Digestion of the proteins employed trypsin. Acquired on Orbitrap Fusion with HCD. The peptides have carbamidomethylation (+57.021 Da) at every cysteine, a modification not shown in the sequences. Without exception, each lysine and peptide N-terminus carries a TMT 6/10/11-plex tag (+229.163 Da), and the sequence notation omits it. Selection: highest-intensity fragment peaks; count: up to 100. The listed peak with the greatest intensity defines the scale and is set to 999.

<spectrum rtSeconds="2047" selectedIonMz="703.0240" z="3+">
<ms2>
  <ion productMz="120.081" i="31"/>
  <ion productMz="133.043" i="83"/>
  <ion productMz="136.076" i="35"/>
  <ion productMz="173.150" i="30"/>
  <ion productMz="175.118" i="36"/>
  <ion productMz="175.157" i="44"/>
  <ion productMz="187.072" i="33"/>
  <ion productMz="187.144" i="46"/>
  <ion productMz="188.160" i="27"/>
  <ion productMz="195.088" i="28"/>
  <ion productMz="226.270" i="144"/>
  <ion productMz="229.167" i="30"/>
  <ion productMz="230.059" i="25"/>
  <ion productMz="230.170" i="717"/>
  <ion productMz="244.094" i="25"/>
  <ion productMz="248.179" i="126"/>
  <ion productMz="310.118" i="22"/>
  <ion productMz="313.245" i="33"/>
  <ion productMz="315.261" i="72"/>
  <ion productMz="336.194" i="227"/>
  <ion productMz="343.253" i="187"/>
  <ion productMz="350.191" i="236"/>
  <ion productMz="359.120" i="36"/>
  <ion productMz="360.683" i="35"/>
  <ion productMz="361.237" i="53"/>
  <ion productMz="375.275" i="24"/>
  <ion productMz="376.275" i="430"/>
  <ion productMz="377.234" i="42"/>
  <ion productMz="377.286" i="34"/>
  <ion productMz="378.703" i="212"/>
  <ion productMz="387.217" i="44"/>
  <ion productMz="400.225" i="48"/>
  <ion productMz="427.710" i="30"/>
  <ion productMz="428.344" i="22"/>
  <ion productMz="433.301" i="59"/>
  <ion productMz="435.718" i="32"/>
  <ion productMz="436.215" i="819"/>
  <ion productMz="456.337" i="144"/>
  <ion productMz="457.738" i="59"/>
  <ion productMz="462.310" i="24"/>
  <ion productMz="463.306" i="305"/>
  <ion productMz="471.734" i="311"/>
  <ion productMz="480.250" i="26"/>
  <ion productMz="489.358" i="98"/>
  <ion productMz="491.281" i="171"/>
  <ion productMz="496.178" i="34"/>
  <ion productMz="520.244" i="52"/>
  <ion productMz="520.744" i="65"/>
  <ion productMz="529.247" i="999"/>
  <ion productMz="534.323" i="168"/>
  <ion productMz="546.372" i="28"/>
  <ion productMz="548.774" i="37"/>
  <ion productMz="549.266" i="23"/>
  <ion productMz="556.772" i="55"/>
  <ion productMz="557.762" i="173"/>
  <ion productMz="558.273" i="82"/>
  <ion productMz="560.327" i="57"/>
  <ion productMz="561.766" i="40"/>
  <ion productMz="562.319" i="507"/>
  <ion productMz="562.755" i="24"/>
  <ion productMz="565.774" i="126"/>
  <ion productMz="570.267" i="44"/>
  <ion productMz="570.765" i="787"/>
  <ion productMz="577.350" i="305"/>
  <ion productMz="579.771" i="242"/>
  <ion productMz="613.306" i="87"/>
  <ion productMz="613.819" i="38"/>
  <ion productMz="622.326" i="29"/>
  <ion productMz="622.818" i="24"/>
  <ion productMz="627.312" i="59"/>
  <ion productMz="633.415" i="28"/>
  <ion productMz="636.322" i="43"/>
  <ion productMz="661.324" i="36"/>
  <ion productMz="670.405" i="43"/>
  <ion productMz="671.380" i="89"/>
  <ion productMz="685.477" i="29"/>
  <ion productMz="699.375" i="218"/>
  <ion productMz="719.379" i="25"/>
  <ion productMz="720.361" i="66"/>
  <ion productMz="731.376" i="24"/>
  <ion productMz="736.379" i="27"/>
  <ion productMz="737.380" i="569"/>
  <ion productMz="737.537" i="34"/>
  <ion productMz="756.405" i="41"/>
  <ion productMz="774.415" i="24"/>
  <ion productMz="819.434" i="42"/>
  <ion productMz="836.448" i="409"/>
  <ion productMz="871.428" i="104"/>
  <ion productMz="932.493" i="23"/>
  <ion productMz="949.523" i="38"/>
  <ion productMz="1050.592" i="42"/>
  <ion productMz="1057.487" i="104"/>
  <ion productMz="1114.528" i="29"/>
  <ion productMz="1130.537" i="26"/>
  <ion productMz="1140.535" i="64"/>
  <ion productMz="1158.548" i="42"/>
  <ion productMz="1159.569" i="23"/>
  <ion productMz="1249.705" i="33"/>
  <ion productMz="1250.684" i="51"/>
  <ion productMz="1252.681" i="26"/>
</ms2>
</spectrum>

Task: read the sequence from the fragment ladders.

Neutral precursor mass: 2106.050 Da, from m/z 703.0240 at charge 3+.

Start at 19.018 (water plus a proton) and follow the y series from the C-terminus:
y1 376.275: +357.257 = K(+229.16)
y2 463.306: +87.031 = S
y3 577.350: +114.044 = N
y4 737.380: +160.030 = C(+57.02)
y5 836.448: +99.068 = V
y6 949.523: +113.075 = L/I
Going from the last y ion to the whole peptide (MH+): 1157.53 = an unresolved gap

Take a proton (1.007) as the start and read the b series from the N-terminus:
b1 377.234: +376.227 = F with the terminal +229.16
b2 491.281: +114.047 = N
b3 562.319: +71.038 = A
b4 699.375: +137.056 = H
b5 756.405: +57.030 = G
b6 871.428: +115.023 = D
b8 1057.487: +186.059 = tentatively A + D, or E + G, order unknown

Given the precursor mass, the b ion at 1057.487 and the y ion at 949.523 break bonds that are 101.05 apart: T

What the steps support is FNAHGD[gap 186.059]TLVCNSK; they leave the rest open. L = Leu or Ile.

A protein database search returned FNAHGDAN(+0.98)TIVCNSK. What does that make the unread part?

AN(+0.98) accounts for the 186.059 gap (calc. 186.064).
Calculated mass 2106.057 Da; observed 2106.050 Da.

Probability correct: 99%
Matched peaks:
376.275 → y1
463.306 → y2
577.350 → y3
737.380 → y4
836.448 → y5
949.523 → y6
377.234 → b1
491.281 → b2
562.319 → b3
699.375 → b4
350.191 → b4++
756.405 → b5
378.703 → b5++
871.428 → b6
436.215 → b6++
471.734 → b7++
1057.487 → b8
529.247 → b8++
579.771 → b9++
560.327 → y3-NH3
360.683 → y4-NH3++
520.244 → b8-H2O++
1140.535 → b9-H2O
570.765 → b9-H2O++
627.312 → b10-H2O++
534.323 → a3
671.380 → a4
187.072 → internal DA
195.088 → internal HG
244.094 → internal GDA
359.120 → internal GDAN(+0.98)
120.081 → imm. F
133.043 → imm. C(cam)
230.170 → tag ion
520.744 → b8-H2O++ isotope